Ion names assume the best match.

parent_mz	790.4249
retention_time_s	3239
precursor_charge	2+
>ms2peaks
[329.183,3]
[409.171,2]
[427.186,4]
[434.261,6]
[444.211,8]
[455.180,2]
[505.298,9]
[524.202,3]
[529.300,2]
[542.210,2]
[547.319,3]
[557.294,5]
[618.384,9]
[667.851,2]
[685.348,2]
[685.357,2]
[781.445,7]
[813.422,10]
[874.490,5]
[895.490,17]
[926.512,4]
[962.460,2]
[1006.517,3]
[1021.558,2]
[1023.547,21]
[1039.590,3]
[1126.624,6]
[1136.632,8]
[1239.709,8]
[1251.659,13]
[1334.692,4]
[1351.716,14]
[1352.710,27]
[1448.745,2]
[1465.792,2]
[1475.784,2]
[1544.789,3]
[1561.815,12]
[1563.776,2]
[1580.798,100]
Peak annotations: [(434.261, "y4"), (505.298, "y5"), (618.384, "y6"), (781.445, "y7"), (895.490, "y8"), (1023.547, "y9"), (1136.632, "y10"), (1251.659, "y11"), (1352.710, "y12"), (1465.792, "y13"), (329.183, "b3"), (444.211, "b4"), (557.294, "b5"), (685.348, "b6"), (962.460, "b8"), (1006.517, "y9-NH3"), (1334.692, "y12-H2O"), (667.851, "y12-H2O^2+"), (427.186, "b4-NH3"), (529.300, "a5")]
Candidates:
- NLTDLQNYLASVTK	99%
Molecular formula: C69H114N18O24
Bonds covered: 10 of 13
Order not shown by the fragments: S11-K14

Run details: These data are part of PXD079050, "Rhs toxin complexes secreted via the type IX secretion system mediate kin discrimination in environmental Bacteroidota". Organism of origin: Chryseobacterium nematophagum. The sample: material: culture supernatant (secreted proteins); time: overnight culture; extract: TCA precipitation. Proteolysis: trypsin. The mass spectrometer used for acquisition was timsTOF HT.